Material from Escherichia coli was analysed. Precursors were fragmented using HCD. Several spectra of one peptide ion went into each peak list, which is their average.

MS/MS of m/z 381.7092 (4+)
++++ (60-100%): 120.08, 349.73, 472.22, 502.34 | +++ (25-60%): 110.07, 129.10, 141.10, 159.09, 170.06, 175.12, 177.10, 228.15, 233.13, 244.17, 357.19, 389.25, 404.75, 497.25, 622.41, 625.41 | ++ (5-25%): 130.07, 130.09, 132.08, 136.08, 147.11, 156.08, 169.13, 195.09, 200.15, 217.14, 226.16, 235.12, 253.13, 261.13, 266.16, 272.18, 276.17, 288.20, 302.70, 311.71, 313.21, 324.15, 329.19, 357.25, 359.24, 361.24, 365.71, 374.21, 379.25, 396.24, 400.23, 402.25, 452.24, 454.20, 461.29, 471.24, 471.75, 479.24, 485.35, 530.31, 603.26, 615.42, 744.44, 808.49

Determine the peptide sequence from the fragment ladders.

The neutral mass calculated from the precursor m/z 381.7092 and charge 4+ is 1522.808 Da.

Start at 19.018 (water plus a proton) and follow the y series from the C-terminus:
y1 147.11: +128.09 = K
y2 244.17: +97.06 = P
y3 357.25: +113.08 = L/I
y4 485.35: +128.10 = K
y5 622.41: +137.06 = H
y6 808.49: +186.08 = W
Last y ion to whole peptide (MH+): 715.32 = residues not identified by this step

b series, read from the N-terminus, starting from a proton (1.007):
b2 228.15: +227.14 = a gap that may be A + R, or L/I + N, or Q + V (this step gives no order)
b3 357.19: +129.04 = E
b4 472.22: +115.03 = a gap consistent with D
b5 603.26: +131.04 = M

From b 603.26, y 808.49 and the neutral mass: 113.07 = L/I

Sequence with mass gaps: [227.14]E[115.03]MLWHKLPK. I and L are not distinguished.

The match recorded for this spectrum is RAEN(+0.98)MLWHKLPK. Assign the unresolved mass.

RA weighs 227.138, for the gap of 227.14.
N(+0.98) weighs 115.027, for the gap of 115.03.
Peptide mass: 1522.808 Da (calculated).

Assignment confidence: secure, 99%
Fragment assignments: 472.22 [b4], 129.10 [y1-H2O], 244.17 [y2], 228.15 [b2], 159.09 [immonium W], 110.07 [immonium H], 357.19 [b3], 404.75 [y6++], 622.41 [y5], 461.29 [y7++], 147.11 [y1], 379.25 [internal HKL], 603.26 [b5], 226.16 [y2-H2O], 454.20 [b4-H2O], 311.71 [y5++], 396.24 [y6-NH3++], 200.15 [a2], 329.19 [a3], 130.09 [y1-NH3], 357.25 [y3], 485.35 [y4], 808.49 [y6], 452.24 [internal WHK]